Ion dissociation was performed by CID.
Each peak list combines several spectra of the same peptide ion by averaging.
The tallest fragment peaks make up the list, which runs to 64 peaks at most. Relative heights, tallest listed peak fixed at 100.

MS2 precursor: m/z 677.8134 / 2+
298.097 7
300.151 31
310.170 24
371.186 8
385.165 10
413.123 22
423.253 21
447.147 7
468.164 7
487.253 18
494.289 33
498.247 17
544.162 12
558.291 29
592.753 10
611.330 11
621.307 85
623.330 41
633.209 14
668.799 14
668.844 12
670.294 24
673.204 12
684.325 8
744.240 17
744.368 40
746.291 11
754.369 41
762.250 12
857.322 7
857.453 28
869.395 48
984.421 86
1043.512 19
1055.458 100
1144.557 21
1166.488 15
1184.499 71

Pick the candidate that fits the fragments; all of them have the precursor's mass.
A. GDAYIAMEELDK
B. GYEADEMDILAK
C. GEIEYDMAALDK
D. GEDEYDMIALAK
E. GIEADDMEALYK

Chosen: E (GIEADDMEALYK). The b and y ions that match come to 0 for A, 0 for B, 2 for C, 0 for D and 12 for E.

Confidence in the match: 0.99
Annotation:
- y2, 310.170
- y3, 423.253
- y4, 494.289
- y5, 623.330
- y6, 754.369
- y7, 869.395
- y8, 984.421
- y9, 1055.458
- y10, 1184.499
- y10++, 592.753
- b3, 300.151
- b4, 371.186
- y10-H2O, 1166.488
- precursor-H2O++, 668.799
- internal DMEA, 447.147